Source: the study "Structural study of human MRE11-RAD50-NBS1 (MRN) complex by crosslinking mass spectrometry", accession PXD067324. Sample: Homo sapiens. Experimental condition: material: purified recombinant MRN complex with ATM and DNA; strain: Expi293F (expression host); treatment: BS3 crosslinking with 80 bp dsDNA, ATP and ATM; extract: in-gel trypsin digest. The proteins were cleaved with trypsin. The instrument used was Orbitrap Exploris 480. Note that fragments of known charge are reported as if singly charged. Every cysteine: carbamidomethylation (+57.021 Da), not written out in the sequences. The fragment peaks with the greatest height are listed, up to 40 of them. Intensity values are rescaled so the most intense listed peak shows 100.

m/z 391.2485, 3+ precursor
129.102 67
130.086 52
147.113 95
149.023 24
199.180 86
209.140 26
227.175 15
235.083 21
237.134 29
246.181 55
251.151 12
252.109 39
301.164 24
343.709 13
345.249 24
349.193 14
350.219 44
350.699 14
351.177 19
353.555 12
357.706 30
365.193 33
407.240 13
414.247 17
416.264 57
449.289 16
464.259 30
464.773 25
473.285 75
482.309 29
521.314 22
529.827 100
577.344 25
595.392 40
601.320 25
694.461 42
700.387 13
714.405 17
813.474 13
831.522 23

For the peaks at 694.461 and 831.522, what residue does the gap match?
For a gap of 137.061, the match is histidine (H), with residue mass 137.059.

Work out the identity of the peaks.
129.102	y1-H2O
130.086	y1-NH3
147.113	y1
199.180	a2
209.140	int HV-CO
227.175	b2
237.134	int HV
246.181	y2
251.151	int LH
252.109	int NH
345.249	y3
350.219	int HVL
351.177	int NHV
353.555	y9^3
365.193	int LNH
414.247	b7^2
416.264	y7^2
449.289	int VLHV
464.259	int LNHV
464.773	y8-NH3^2
473.285	y8^2
482.309	y4
521.314	y9-NH3^2
529.827	y9^2
577.344	b5
595.392	y5
694.461	y6
831.522	y7

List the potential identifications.
1. ILNHVLHVVK (99%)